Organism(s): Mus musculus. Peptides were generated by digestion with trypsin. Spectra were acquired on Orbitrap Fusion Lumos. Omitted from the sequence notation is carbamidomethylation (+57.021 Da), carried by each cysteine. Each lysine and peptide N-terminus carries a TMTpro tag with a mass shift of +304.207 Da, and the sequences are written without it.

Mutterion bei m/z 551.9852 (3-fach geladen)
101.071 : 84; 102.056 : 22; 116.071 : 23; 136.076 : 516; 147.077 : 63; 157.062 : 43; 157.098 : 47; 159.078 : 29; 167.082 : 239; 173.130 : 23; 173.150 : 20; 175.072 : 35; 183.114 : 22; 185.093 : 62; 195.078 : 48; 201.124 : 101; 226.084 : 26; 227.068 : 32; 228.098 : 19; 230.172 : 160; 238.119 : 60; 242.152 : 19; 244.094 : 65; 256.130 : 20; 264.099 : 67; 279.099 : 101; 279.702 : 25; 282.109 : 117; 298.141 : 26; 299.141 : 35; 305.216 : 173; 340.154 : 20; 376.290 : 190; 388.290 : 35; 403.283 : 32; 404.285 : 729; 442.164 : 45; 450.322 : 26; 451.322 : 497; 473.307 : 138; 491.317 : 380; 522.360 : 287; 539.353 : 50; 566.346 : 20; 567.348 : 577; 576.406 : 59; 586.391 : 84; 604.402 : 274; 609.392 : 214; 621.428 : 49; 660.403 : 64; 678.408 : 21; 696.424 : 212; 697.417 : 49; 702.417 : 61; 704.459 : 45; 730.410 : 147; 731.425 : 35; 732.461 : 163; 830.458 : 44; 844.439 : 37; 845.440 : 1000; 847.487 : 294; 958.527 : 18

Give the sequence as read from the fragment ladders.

The 3+ precursor ion, m/z 551.9852, has neutral mass 1652.934 Da.

y series, read from the C-terminus, starting from water plus a proton (19.018):
y1 451.322: +432.304 = K(+304.21)
y2 522.360: +71.038 = A
y3 609.392: +87.032 = S
y4 696.424: +87.032 = S
Step from the last y ion to MH+: 957.52 = a gap (residues unknown)

b series from the N-terminal end, starting value H+ (1.007):
b1 404.285: +403.278 = V with the terminal +304.21
b2 567.348: +163.063 = Y
b3 730.410: +163.062 = Y
b4 845.440: +115.030 = D
b5 958.527: +113.087 = L/I

The spectrum matches VYYDISSAK, whose calculated mass is 1652.927 Da. Telling L from I takes more than these masses.

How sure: 99%
Peak labels: immonium Y (136.076), SS-CO internal (147.077), SS-H2O internal (157.062), SA internal (159.078), IS-CO internal (173.130), SS internal (175.072), IS-H2O internal (183.114), IS internal (201.124), YD internal (279.099), cleaved tag (305.216), a1 (376.290), b1 (404.285), YYD internal (442.164), y1 (451.322), y2 (522.360), a2 (539.353), b2 (567.348), y3 (609.392), y4-H2O (678.408), y4 (696.424), a3 (702.417), b3 (730.410), b4 (845.440), b5 (958.527)